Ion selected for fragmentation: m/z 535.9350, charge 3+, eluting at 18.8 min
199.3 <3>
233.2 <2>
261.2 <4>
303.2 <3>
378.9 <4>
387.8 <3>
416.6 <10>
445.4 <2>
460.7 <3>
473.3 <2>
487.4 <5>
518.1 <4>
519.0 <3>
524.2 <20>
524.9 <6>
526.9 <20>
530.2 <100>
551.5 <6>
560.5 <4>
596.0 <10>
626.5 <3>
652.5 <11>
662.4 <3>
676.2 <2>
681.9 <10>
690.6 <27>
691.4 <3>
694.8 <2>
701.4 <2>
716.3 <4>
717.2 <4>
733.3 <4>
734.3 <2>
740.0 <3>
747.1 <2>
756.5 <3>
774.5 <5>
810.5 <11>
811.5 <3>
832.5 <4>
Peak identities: {"y2 +QR": 303.2, "y4 +AL": 487.4, "y7 +GTE": 774.5, "y7++": 387.8, "y14++": 747.1, "b6": 662.4, "b7 +A": 733.3, "b8 +V": 832.5, "b9++ +G": 445.4, "b11++ +TE": 560.5, "b12++ +A": 596.0, "b13++ +L": 652.5, "y3 or b8++": 416.6, "b7 iso1": 734.3}
What it could be:
- ISM(+15.99)QADAVGTEALQR (0.99)
Calculated mass: 1604.7828 Da
Mass error: +0.2 ppm
Intensity explained: 21%
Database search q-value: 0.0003
Source protein: Hemoglobin subunit zeta (HBZ1, P13787)
Location: 18-32
Species: Equus caballus
Observed mass: 1604.783 Da
Order taken from the database: S2-D6, T10-E11, Q14-R15

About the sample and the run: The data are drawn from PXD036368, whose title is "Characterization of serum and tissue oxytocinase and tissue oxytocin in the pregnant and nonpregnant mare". The biological source of the sample is Equus caballus. Proteins were digested with trypsin. Instrument = Orbitrap Fusion. MS2 resolution: low (0.5 m/z tolerance).